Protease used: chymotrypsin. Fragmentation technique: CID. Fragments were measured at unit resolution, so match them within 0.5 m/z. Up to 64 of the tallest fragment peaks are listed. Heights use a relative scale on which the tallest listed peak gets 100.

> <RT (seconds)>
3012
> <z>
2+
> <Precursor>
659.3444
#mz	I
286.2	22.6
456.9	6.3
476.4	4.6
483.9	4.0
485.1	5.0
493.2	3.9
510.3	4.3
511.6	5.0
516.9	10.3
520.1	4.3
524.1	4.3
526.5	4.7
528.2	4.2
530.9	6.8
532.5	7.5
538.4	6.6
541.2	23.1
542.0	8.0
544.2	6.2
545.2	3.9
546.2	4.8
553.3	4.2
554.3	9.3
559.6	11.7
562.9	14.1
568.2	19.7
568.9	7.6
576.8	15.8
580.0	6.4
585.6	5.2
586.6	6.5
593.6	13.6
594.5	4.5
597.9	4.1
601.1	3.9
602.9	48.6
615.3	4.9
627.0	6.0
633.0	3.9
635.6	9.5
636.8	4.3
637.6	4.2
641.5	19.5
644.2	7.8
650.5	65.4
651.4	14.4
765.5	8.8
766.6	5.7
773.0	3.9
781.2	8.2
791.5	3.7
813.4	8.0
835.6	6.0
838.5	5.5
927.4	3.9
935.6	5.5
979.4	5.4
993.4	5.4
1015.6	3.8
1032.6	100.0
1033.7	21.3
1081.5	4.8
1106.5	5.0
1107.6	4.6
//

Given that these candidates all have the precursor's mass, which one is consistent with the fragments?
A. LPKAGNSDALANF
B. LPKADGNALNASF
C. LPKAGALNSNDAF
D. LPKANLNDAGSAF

The answer is LPKAGALNSNDAF, option C.

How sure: secure, 99%
Assigned peaks: 650.5 -> precursor-H2O++, 602.9 -> y12++, 576.8 -> b12++, 554.3 -> y11++, 765.5 -> b8, 538.4 -> b6, 835.6 -> b9-NH3, 979.4 -> y10, 1081.5 -> b11, 553.3 -> y5